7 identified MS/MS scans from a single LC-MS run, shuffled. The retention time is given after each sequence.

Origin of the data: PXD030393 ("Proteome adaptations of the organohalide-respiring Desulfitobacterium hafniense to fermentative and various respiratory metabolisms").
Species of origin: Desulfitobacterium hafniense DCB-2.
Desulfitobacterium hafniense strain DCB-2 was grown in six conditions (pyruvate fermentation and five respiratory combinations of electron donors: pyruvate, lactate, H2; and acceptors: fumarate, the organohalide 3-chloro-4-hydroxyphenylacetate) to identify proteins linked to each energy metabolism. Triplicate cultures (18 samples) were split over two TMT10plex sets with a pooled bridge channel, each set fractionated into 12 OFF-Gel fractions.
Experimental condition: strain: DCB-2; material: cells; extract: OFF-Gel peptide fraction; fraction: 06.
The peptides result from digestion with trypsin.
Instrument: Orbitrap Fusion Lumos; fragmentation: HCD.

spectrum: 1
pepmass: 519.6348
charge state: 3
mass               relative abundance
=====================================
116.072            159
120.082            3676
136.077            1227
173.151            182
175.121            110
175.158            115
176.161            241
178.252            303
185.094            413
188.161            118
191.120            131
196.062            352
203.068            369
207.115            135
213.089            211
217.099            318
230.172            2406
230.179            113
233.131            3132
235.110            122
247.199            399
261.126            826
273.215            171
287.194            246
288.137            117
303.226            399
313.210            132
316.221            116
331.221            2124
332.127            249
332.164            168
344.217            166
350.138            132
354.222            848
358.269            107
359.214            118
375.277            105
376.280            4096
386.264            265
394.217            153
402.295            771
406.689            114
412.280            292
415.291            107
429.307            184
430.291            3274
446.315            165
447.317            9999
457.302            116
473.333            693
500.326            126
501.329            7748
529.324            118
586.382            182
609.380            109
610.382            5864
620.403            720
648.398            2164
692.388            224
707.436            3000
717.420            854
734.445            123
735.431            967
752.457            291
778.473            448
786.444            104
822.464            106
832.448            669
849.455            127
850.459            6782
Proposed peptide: (tmt)-TVAFSDPYAK(tmt)
Posterior probability: 99%
Peak labels:
376.280 y1
447.317 y2
610.382 y3
707.436 y4
354.222 y4^2
822.464 y5
331.221 b1
430.291 b2
501.329 b3
648.398 b4
735.431 b5
850.459 b6
358.269 y1-18
429.307 y2-18
412.280 b2-18
717.420 b5-18
832.448 b6-18
303.226 a1
402.295 a2
473.333 a3
620.403 a4
185.094 internal DP-28
203.068 internal SD
207.115 internal FS-28
213.089 internal DP
217.099 internal FS-18
233.131 internal PY-28
235.110 internal FS
261.126 internal PY
332.127 internal FSD-18
332.164 internal PYA
350.138 internal FSD
120.082 F immonium
136.077 Y immonium
230.172 intact tag
Recorded at 84.0 min

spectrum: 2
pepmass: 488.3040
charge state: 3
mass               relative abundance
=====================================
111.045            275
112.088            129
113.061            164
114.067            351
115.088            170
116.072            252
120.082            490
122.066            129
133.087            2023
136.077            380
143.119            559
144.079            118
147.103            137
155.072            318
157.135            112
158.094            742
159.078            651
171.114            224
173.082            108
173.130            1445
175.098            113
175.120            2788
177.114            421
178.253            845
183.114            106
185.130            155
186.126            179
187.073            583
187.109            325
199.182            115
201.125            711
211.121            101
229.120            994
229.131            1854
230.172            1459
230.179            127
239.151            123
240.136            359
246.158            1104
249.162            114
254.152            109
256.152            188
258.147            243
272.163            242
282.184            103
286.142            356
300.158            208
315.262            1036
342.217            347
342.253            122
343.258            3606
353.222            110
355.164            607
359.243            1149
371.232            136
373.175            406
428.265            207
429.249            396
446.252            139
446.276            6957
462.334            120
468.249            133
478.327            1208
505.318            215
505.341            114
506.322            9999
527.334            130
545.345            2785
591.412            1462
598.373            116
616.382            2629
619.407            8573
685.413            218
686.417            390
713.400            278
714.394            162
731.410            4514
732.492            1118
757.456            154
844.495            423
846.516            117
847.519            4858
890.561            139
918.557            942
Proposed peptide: (tmt)-LYIIDAVSIAR
Posterior probability: 99%
Peak labels:
175.120 y1
246.158 y2
359.243 y3
446.276 y4
545.345 y5
616.382 y6
731.410 y7
844.495 y8
343.258 b1
506.322 b2
619.407 b3
732.492 b4
847.519 b5
918.557 b6
158.094 y1-17
229.131 y2-17
342.217 y3-17
428.265 y4-18
429.249 y4-17
527.334 y5-18
598.373 y6-18
713.400 y7-18
315.262 a1
478.327 a2
591.412 a3
890.561 a6
143.119 internal AV-28
157.135 internal IA-28
159.078 internal DA-28
171.114 internal AV
173.130 internal SI-28
183.114 internal SI-18
185.130 internal IA
187.073 internal DA
187.109 internal VS
201.125 internal SI
229.120 internal ID
240.136 internal AVS-18
254.152 internal SIA-18
258.147 internal AVS
272.163 internal SIA
286.142 internal DAV
300.158 internal IDA
371.232 internal AVSI
373.175 internal DAVS
112.088 R-17 immonium
136.077 Y immonium
230.172 intact tag
Recorded at 111.8 min

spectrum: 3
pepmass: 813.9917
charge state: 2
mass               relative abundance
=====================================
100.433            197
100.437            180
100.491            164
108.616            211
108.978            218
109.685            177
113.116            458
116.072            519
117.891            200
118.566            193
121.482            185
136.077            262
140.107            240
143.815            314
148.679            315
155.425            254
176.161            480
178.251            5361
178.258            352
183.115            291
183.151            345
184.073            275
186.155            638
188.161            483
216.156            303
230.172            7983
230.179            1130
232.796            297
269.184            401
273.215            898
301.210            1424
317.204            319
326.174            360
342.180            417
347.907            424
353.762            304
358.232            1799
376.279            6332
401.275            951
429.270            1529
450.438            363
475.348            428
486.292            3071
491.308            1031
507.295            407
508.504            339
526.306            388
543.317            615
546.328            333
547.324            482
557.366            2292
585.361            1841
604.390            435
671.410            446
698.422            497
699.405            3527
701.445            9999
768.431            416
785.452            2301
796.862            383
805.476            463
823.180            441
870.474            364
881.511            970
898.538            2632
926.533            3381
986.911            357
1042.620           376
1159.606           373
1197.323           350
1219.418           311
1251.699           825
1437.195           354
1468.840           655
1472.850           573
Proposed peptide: (tmt)-AGAGVNNIPLDK(tmt)
Posterior probability: 99%
Peak labels:
376.279 y1
491.308 y2
604.390 y3
701.445 y4
1042.620 y7
301.210 b1
358.232 b2
429.270 b3
486.292 b4
585.361 b5
699.405 b6
926.533 b8
1251.699 b11
273.215 a1
401.275 a3
557.366 a5
671.410 a6
898.538 a8
805.476 precursor-17^2
326.174 internal PLD
342.180 internal NNI
230.172 intact tag
Recorded at 80.0 min

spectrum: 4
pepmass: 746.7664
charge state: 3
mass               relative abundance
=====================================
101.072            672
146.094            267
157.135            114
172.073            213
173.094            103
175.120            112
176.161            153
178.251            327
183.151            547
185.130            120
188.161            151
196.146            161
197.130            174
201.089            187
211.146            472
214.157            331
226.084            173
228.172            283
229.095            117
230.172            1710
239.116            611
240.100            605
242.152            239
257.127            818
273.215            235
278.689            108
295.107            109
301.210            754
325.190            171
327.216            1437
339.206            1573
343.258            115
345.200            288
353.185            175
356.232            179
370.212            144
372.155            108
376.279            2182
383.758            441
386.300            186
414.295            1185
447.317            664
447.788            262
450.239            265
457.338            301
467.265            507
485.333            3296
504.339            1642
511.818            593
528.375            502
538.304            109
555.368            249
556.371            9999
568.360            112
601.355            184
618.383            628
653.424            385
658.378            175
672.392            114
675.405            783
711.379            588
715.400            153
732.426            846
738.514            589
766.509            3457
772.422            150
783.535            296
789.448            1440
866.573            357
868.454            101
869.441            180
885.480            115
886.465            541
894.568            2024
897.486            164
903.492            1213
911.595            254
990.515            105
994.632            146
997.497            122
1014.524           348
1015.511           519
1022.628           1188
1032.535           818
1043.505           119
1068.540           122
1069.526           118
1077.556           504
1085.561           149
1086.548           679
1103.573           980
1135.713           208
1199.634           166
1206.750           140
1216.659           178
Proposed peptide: (tmt)-ALAAPLQQIAENGGGNGAK(tmt)
Posterior probability: 99%
Peak labels:
376.279 y1
447.317 y2
504.339 y3
618.383 y4
675.405 y5
732.426 y6
789.448 y7
903.492 y8
1032.535 y9
1103.573 y10
1216.659 y11
301.210 b1
414.295 b2
485.333 b3
556.371 b4
653.424 b5
766.509 b6
894.568 b7
1022.628 b8
1135.713 b9
1206.750 b10
601.355 y4-17
658.378 y5-17
715.400 y6-17
772.422 y7-17
886.465 y8-17
1014.524 y9-18
1015.511 y9-17
1085.561 y10-18
1086.548 y10-17
1199.634 y11-17
273.215 a1
386.300 a2
457.338 a3
528.375 a4
738.514 a6
866.573 a7
994.632 a8
157.135 internal LA-28
172.073 internal NG
173.094 internal AE-28
183.151 internal PL-28
185.130 internal LA
201.089 internal AE
211.146 internal PL
214.157 internal LQ-28
229.095 internal NGG
242.152 internal LQ
257.127 internal QQ
339.206 internal PLQ
370.212 internal LQQ
372.155 internal AENG
467.265 internal PLQQ
101.072 Q immonium
230.172 intact tag
Recorded at 93.3 min

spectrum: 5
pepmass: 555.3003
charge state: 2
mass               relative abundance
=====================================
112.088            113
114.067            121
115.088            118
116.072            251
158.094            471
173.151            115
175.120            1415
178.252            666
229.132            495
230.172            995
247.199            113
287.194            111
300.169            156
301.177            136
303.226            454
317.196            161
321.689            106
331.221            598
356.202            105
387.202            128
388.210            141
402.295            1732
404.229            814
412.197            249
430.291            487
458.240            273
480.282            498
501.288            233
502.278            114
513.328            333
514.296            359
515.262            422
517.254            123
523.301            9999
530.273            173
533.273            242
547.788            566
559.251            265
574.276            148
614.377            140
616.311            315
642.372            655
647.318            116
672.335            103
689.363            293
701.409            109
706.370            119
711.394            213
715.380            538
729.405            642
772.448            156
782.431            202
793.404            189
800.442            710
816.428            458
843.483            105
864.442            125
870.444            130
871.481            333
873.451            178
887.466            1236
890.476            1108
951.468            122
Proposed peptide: (tmt)-TVM(ox)ESAAR
Posterior probability: 99%
Peak labels:
175.120 y1
317.196 y3
404.229 y4
533.273 y5
331.221 b1
430.291 b2
706.370 b4
793.404 b5
864.442 b6
158.094 y1-17
229.132 y2-17
300.169 y3-17
387.202 y4-17
515.262 y5-18
616.311 y6-64
715.380 y7-64
513.328 b3-64
642.372 b4-64
729.405 b5-64
800.442 b6-64
871.481 b7-64
303.226 a1
402.295 a2
523.301 precursor-64^2
112.088 R-17 immonium
230.172 intact tag
Recorded at 43.0 min

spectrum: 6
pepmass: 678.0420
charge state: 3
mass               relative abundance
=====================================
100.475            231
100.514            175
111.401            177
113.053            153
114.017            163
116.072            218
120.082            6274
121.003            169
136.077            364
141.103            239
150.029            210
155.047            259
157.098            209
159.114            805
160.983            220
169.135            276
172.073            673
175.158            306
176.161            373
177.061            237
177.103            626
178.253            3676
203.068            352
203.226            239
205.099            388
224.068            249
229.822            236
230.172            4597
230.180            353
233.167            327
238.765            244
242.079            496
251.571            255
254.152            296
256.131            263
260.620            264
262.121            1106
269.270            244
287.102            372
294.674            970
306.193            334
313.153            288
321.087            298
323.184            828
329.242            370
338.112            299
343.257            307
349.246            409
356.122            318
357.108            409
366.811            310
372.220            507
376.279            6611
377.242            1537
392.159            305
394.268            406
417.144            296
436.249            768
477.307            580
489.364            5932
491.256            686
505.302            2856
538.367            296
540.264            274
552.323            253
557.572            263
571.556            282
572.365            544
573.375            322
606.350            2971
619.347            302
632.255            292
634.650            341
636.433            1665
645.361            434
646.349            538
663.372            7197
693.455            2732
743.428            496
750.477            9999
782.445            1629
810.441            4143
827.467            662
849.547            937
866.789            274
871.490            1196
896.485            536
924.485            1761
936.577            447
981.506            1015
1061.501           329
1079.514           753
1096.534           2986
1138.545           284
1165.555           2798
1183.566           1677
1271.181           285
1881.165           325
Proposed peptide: (tmt)-FQTGFNGDSVGGFLK(tmt)
Posterior probability: 99%
Peak labels:
376.279 y1
489.364 y2
636.433 y3
693.455 y4
750.477 y5
849.547 y6
936.577 y7
377.242 b1
505.302 b2
606.350 b3
663.372 b4
810.441 b5
924.485 b6
981.506 b7
1096.534 b8
1183.566 b9
645.361 b4-18
646.349 b4-17
1079.514 b8-17
1165.555 b9-18
349.246 a1
477.307 a2
782.445 a5
896.485 a6
157.098 internal VG
172.073 internal NG
177.103 internal GF-28
203.068 internal DS
205.099 internal GF
262.121 internal FN
287.102 internal NGD
120.082 F immonium
230.172 intact tag
Recorded at 104.9 min

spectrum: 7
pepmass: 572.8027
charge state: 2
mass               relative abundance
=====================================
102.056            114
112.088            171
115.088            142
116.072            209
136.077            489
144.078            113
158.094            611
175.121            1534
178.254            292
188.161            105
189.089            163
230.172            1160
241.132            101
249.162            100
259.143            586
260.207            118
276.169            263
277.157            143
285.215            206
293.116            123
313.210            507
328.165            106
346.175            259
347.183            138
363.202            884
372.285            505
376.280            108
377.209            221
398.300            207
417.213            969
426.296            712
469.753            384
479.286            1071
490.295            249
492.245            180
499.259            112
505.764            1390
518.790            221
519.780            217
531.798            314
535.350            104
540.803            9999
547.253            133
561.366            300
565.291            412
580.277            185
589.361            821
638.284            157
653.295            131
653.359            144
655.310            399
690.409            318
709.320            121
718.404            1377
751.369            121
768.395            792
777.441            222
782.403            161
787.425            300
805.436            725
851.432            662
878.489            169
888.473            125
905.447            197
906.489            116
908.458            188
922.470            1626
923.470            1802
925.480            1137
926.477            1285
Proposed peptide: (tmt)-M(ox)LYESTR
Posterior probability: 99%
Peak labels:
175.121 y1
276.169 y2
363.202 y3
492.245 y4
655.310 y5
768.395 y6
377.209 b1
490.295 b2
653.359 b3
782.403 b4
158.094 y1-17
259.143 y2-17
346.175 y3-17
638.284 y5-17
751.369 y6-17
426.296 b2-64
589.361 b3-64
718.404 b4-64
805.436 b5-64
851.432 b5-18
906.489 b6-64
540.803 precursor-64^2
102.056 E immonium
112.088 R-17 immonium
136.077 Y immonium
230.172 intact tag
Recorded at 55.8 min